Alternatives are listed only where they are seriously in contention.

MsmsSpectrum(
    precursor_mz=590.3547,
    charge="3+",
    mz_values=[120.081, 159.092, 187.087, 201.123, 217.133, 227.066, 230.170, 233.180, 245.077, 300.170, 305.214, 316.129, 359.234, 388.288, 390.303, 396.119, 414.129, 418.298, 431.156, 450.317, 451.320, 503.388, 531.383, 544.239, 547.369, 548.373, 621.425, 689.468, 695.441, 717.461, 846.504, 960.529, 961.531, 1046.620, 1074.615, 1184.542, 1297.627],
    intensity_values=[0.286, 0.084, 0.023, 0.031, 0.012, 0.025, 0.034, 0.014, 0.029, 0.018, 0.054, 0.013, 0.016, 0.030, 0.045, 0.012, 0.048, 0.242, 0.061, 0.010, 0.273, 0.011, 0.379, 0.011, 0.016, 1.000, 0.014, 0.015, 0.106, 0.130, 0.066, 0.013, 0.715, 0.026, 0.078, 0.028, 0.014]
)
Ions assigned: y2+ at 548.373, b5+ at 961.531, b2+ at 531.383, imm(F) at 120.081, y1+ at 451.320, b1+ at 418.298, b3+ at 717.461, y3+ at 695.441, imm(W) at 159.092, b6+ at 1074.615, b4+ at 846.504, int WED at 431.156, tag ion at 305.214, a1+ at 390.303, int ED at 245.077, a6+ at 1046.620, int ED-H2O at 227.066, int IW at 300.170, a3+ at 689.468, int WE at 316.129, a2+ at 503.388, int IWED at 544.239
Putative peptide: [TMTpro]-IIWEDIFPK[TMTpro] (very strong, 99%)
Calculated mass: 1768.0420 Da
Error: +0.1 ppm
Intensity explained: 92%
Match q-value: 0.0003
Source protein: Glycogen debranching enzyme (AGL, A0A9F2NVA4)
Order not fixed by the main ion series: none

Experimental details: Sample from Python bivittatus. Sample details: material: heart ventricle tissue; mixed: pooled feeding timepoints (TMT multiplex). The digest was prepared with trypsin. Spectrometer: Q Exactive HF-X. Fragment peaks have been charge-reduced to 1+ wherever their charge could be determined.